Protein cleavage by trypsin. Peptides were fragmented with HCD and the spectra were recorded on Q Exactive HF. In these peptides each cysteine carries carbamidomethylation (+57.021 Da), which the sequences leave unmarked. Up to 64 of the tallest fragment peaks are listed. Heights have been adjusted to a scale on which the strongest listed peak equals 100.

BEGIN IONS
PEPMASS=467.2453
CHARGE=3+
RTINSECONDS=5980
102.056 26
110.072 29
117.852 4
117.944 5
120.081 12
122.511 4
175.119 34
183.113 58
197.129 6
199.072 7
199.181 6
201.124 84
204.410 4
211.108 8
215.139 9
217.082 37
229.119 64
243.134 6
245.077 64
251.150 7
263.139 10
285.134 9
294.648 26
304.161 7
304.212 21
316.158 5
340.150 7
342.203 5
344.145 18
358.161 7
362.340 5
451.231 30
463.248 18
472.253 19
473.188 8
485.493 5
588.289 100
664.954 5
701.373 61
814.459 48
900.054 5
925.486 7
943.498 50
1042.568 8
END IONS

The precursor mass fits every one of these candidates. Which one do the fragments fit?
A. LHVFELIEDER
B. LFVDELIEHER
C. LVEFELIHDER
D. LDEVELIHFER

Answer: D
Matched ions (b and y): 3 for A, 4 for B, 3 for C and 12 for D.

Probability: 99%
Ion assignments: y1 +R 175.119, y2 +E 304.161, y3 +F 451.231, y4 +H 588.289, y4 2+ 294.648, y5 +I 701.373, y6 +L 814.459, y7 +E 943.498, y7 2+ 472.253, y8 +V 1042.568, b2 +LD 229.119, b3 +E 358.161, y7-H2O 925.486, y7-H2O 2+ 463.248, b2-H2O 211.108, b3-H2O 340.150, a2 201.124, int(EL-CO) 215.139, int(DE-CO) 217.082, int(EL) 243.134, int(DE) 245.077, int(IH) 251.150, int(HF) 285.134, int(VEL) 342.203, int(DEV) 344.145, int(DEVE) 473.188, E immonium 102.056, H immonium 110.072, F immonium 120.081